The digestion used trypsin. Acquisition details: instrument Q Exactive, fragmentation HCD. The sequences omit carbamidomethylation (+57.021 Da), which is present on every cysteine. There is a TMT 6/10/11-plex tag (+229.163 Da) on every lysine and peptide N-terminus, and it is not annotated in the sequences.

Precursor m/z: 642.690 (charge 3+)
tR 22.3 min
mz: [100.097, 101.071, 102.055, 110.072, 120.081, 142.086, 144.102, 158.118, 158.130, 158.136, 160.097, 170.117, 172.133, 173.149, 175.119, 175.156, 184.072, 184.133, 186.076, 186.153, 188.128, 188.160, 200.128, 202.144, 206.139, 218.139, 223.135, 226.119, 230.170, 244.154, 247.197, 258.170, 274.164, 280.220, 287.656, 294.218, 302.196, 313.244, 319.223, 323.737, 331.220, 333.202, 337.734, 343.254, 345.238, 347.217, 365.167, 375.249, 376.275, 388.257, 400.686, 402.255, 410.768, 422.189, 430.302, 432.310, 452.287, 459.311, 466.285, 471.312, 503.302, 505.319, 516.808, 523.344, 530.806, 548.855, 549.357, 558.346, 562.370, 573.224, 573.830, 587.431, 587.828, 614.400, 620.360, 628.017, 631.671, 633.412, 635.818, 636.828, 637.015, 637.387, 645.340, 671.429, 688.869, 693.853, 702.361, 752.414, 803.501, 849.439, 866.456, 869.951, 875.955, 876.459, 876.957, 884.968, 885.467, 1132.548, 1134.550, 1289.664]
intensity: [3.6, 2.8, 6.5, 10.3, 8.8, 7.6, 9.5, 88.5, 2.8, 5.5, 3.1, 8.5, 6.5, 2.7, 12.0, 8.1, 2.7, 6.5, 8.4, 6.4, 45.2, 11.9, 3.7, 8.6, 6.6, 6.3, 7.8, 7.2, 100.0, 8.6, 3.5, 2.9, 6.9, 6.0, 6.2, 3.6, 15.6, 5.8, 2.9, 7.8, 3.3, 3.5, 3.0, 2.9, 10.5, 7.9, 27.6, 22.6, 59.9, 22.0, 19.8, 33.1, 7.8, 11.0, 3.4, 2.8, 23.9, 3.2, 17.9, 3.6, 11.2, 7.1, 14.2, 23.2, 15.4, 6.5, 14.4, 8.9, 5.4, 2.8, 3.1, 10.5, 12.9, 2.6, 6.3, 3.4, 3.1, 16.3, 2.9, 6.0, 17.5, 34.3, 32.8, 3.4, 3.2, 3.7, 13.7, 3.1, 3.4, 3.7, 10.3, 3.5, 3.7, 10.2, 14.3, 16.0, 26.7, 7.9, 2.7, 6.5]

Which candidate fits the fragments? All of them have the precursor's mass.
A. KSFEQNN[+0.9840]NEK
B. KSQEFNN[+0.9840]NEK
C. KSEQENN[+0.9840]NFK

(C)
b and y ions matched in the spectrum: 5 for A, 6 for B and 16 for C.

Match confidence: 0.99
Identified fragments: 230.17 (whole tag), 376.28 (y1), 637.39 (y3), 402.26 (b3++), 645.34 (b7++), 523.34 (y2), 466.29 (b4++), 637.02 (precursor-NH3+++), 530.81 (b5++), 702.36 (b8++), 587.83 (b6++), 587.43 (b1), 866.46 (y5), 120.08 (imm(F)), 102.06 (imm(E)), 1289.66 (b7), 620.36 (y3-NH3), 636.83 (b7-NH3++), 693.85 (b8-NH3++), 294.22 (b1++), 803.50 (b3), 752.41 (y4), 337.73 (b2++), 101.07 (imm(Q))